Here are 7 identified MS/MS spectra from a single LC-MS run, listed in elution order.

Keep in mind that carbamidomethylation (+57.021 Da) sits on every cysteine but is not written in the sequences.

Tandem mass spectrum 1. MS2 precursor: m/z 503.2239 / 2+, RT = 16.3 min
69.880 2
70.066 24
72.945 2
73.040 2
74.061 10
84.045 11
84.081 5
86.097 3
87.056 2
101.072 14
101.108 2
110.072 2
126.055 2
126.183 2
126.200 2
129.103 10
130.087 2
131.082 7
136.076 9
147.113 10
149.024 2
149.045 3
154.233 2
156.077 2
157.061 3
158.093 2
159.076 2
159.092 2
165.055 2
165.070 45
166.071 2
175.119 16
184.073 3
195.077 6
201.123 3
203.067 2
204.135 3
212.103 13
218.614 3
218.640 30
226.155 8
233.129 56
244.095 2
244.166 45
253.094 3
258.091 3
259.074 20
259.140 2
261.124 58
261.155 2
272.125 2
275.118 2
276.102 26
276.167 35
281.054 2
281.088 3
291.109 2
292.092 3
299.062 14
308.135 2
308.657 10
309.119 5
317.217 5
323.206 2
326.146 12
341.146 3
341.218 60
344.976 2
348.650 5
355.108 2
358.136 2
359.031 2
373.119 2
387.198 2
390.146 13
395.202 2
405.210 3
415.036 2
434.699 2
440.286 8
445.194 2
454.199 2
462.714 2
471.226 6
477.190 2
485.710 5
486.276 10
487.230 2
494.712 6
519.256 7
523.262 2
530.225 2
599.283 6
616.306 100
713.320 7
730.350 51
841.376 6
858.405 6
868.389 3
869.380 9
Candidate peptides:
  M[+15.9949]QNPNETR: high, 99%
PTMs: oxidation on M1 | Chemical formula: C38H64N14O16S | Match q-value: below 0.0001
Marked peaks:
immonium P 70.066
immonium T 74.061
immonium E-H2O 84.045
immonium N 87.056
immonium Q 101.072
y1-NH3 158.093
y1 175.119
b2-CH4SO 212.103
b2-H2O 258.091
b2-NH3 259.074
y2-NH3 259.140
b2 276.102
y2 276.167
y5++ 308.657
b3-CH4SO 326.146
int(PNE) 341.146
b3-NH3 373.119
y3-H2O 387.198
b3 390.146
y3 405.210
prec-CH4SO++ 471.226
prec-NH3++ 494.712
y4 519.256
y5-NH3 599.283
y5 616.306
y6-NH3 713.320
y6 730.350
y7-NH3 841.376
y7 858.405

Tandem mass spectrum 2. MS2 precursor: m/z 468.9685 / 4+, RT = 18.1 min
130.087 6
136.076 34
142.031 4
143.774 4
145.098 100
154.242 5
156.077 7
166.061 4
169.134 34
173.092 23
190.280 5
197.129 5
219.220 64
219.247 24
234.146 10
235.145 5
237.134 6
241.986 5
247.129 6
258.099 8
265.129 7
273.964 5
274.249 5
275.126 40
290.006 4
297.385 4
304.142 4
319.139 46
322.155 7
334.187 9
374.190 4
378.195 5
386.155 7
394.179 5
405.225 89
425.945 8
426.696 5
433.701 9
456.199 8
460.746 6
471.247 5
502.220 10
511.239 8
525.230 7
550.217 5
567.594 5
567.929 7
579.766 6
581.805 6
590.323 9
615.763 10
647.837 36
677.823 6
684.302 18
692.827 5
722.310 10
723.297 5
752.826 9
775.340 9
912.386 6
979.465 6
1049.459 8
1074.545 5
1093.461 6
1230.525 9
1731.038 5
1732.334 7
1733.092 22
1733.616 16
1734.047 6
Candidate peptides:
  TAPVHHHEELHEHHY: high, 99%
PTMs: none | Chemical formula: C83H113N27O24 | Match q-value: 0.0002
Marked peaks:
immonium Y 136.076
a2 145.098
b2 173.092
y2 319.139
int(PVH) 334.187
int(APVH) 405.225
y13++++ 425.945
y3 456.199
int(PVHH) 471.247
y11+++ 502.220
y13+++ 567.594
y13+++ isotope 567.929
y9++ 615.763
y10++ 684.302
y5 722.310
y11++ 752.826
y8 1093.461
y9 1230.525

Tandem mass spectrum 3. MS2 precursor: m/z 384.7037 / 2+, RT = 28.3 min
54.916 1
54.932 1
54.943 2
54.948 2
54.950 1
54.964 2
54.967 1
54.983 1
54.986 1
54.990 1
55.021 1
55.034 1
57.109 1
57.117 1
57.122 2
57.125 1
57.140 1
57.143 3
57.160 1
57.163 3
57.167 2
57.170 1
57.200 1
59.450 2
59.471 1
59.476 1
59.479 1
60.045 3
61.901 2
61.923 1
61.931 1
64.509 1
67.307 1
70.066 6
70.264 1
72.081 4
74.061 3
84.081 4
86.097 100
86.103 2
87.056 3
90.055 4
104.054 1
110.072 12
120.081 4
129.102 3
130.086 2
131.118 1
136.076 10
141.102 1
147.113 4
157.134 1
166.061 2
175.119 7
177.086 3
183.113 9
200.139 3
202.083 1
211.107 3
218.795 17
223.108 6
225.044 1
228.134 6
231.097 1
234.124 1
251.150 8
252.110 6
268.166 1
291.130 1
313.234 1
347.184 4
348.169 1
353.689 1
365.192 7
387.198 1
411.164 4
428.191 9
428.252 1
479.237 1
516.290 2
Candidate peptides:
  LNIHNSA: fairly high, 90%
PTMs: none | Chemical formula: C32H53N11O11 | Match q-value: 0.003
Marked peaks:
immonium S 60.045
immonium L/I 86.097
immonium N 87.056
y1 90.055
immonium H 110.072
y2 177.086
a2 200.139
int(NS) 202.083
b2-NH3 211.107
b2 228.134
int(IH) 251.150
int(HN) 252.110
y3 291.130
int(NIH) 365.192
y4-NH3 411.164
y4 428.191
int(NIHN) 479.237

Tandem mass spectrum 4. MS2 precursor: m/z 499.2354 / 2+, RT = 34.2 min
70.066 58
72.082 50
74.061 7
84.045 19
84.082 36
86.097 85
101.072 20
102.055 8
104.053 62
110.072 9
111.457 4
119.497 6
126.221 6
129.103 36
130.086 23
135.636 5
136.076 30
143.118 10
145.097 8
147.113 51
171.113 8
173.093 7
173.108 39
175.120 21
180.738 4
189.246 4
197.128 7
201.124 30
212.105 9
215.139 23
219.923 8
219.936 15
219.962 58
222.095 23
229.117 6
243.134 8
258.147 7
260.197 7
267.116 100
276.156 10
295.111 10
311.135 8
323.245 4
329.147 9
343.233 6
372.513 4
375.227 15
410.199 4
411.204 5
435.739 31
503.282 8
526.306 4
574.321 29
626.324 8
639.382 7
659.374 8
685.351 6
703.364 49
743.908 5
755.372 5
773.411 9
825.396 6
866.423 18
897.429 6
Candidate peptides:
  MYEAGAVEK: high, 99%
PTMs: none | Chemical formula: C43H68N10O15S | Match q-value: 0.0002
Marked peaks:
immonium V 72.082
immonium E-H2O 84.045
immonium K-NH3 84.082
immonium E 102.055
immonium M 104.053
y1-H2O 129.103
y1-NH3 130.086
immonium Y 136.076
y1 147.113
y2-H2O 258.147
a2 267.116
y2 276.156
b2 295.111
int(EAGA) 329.147
y3 375.227
y5 503.282
y6 574.321
y7-H2O 685.351
y7 703.364
y8 866.423

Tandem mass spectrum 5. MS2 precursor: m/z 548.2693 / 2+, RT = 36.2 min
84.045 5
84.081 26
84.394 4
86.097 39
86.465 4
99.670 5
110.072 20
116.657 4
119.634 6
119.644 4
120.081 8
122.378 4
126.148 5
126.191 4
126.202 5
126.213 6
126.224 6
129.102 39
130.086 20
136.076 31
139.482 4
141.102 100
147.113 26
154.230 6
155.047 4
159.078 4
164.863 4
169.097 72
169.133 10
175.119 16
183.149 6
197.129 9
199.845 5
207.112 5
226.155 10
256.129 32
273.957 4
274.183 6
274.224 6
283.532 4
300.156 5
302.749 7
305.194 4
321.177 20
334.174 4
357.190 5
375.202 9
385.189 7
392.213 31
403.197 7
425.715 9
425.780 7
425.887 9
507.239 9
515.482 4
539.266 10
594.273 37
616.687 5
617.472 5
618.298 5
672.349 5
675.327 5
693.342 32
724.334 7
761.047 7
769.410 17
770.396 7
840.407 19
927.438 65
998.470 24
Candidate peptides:
  PASFVSDASSK: fairly high, 90%
  APSFRCTEK: very low, 5%
PTMs: none | Chemical formula: C47H74N12O18
Marked peaks under the best match:
immonium K-NH3 84.081
immonium F 120.081
y1-H2O 129.102
y1-NH3 130.086
a2 141.102
y1 147.113
int(AS) 159.078
b2 169.097
b3 256.129
y3 321.177
int(SFV) 334.174
a4 375.202
b4-H2O 385.189
y4 392.213
b4 403.197
y5 507.239
prec-H2O++ 539.266
y6 594.273
y7-H2O 675.327
y7 693.342
y8 840.407
y9 927.438
y10 998.470

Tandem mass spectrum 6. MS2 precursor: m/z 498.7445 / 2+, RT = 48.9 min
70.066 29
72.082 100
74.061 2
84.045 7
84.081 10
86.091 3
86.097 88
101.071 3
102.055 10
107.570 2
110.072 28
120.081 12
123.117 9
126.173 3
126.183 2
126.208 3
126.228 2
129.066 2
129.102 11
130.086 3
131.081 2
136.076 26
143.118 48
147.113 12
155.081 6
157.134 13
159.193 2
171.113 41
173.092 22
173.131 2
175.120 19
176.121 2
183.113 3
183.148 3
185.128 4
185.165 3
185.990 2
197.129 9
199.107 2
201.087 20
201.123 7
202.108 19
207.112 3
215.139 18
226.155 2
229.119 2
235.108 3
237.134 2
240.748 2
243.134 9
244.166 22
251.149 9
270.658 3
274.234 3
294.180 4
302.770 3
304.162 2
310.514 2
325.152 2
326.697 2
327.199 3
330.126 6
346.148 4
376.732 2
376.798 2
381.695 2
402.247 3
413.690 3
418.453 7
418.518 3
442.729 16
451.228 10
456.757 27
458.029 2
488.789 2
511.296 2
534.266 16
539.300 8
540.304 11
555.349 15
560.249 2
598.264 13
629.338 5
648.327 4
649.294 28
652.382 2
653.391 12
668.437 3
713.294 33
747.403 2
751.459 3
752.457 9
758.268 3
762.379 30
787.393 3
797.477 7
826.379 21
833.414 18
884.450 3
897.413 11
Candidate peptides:
  VALDM[+15.9949]FER: high, 99%
PTMs: oxidation on M5 | Chemical formula: C43H69N11O14S | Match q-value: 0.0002
Marked peaks:
immonium V 72.082
immonium E-H2O 84.045
immonium L/I 86.097
immonium E 102.055
immonium F 120.081
a2 143.118
b2 171.113
y1 175.120
y2 304.162
y6-CH4SO++ 381.695
y6++ 413.690
y3 451.228
y4-CH4SO 534.266
y4 598.264
y5-CH4SO 649.294
y5 713.294
y6-CH4SO 762.379
y6 826.379
y7-CH4SO 833.414
y7 897.413

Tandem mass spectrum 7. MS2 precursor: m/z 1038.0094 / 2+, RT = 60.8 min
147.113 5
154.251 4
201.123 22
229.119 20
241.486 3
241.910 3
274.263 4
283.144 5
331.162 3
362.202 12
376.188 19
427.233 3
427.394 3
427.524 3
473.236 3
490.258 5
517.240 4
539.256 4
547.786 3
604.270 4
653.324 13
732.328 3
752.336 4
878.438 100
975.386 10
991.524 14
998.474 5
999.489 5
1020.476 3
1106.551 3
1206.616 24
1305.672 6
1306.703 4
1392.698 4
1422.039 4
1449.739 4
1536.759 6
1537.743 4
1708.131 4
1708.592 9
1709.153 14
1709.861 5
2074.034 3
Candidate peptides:
  DIFYSGSVTNLPQYQSQK: high, 99%
PTMs: none | Chemical formula: C93H139N23O31 | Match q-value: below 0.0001
Marked peaks:
y1 147.113
a2 201.123
b2 229.119
int(SGSV) 331.162
y3 362.202
b3 376.188
y4-NH3 473.236
y4 490.258
int(PQYQ) 517.240
b4 539.256
int(PQYQS) 604.270
y5 653.324
int(PQYQSQ) 732.328
b7-H2O 752.336
y7 878.438
y8 991.524
y10 1206.616
y11 1305.672
y12 1392.698
y13 1449.739
y14 1536.759

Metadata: Sample from Drosophila melanogaster. Sample details: material: flight muscle. The protease here was trypsin. Acquired on Q Exactive HF with HCD.